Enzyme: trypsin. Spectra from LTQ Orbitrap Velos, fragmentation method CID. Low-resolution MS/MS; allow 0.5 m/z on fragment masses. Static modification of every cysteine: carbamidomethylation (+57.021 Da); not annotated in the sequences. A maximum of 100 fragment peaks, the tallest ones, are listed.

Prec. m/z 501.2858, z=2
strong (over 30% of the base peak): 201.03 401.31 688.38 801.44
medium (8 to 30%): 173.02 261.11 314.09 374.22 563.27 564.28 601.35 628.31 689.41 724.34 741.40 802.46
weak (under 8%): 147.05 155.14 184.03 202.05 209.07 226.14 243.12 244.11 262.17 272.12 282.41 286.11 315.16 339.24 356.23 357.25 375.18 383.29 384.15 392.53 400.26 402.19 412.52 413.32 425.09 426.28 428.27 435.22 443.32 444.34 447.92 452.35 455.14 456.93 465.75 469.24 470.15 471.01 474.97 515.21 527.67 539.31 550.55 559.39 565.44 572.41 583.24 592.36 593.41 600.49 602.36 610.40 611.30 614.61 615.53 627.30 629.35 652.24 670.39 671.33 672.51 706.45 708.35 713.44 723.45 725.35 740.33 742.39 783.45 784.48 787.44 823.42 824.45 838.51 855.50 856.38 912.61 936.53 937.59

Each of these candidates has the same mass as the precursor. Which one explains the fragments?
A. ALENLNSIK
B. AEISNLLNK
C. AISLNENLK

AEISNLLNK (B).

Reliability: confident, 99%
Peaks accounted for: y2 261.11 | y3 374.22 | y5 601.35 | y6 688.38 | y7 801.44 | y8(2+) 465.75 | b2 201.03 | b3 314.09 | b5 515.21 | b6 628.31 | b7 741.40 | b8 855.50 | y3-H2O 356.23 | y6-H2O 670.39 | y7-NH3 784.48 | b6-H2O 610.40 | b6-NH3 611.30 | b7-NH3 724.34 | b8-NH3 838.51 | a2 173.02 | a3 286.11 | y7(2+) or b4 401.31 | y3 isotope 375.18 | y5 isotope 602.36 | b6 isotope 629.35 | y6 isotope 689.41 | b7-NH3 isotope 725.35 | b7 isotope 742.39 | y7 isotope 802.46